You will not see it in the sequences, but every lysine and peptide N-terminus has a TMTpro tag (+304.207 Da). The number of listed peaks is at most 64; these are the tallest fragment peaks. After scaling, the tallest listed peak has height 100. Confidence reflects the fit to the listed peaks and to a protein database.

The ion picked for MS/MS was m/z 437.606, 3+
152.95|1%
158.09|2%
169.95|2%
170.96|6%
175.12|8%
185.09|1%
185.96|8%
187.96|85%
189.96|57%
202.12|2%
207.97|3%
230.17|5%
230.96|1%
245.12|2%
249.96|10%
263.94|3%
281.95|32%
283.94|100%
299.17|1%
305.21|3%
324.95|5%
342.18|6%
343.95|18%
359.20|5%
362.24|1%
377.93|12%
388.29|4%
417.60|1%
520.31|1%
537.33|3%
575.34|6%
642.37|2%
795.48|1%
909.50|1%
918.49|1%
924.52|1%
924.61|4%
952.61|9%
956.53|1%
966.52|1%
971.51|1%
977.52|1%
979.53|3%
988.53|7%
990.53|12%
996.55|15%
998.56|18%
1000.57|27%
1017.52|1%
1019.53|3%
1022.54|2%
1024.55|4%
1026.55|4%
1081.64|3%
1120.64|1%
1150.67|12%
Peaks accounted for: 175.12 -> y1 +R | 359.20 -> y3 +PS | 362.24 -> b1 +G | 520.31 -> b3 +TG | 952.61 -> b4 +K | 158.09 -> y1-NH3 | 245.12 -> y2-NH3 | 342.18 -> y3-NH3 | 924.61 -> a4 | 305.21 -> intact tag
Plausible peptides:
  GTGKPSR	toss-up, 45%

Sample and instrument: Species of origin: Mus musculus. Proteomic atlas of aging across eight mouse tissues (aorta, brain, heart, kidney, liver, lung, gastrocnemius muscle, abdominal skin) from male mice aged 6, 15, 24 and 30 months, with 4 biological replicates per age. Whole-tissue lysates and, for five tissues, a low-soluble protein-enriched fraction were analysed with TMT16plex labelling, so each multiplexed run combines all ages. Conditions of this sample: strain: C57BL/6J; genotype: wild type; mixed in run: ages 6, 15, 24 and 30 months. Protein cleavage by trypsin. For these measurements the instrument was Orbitrap Fusion Lumos.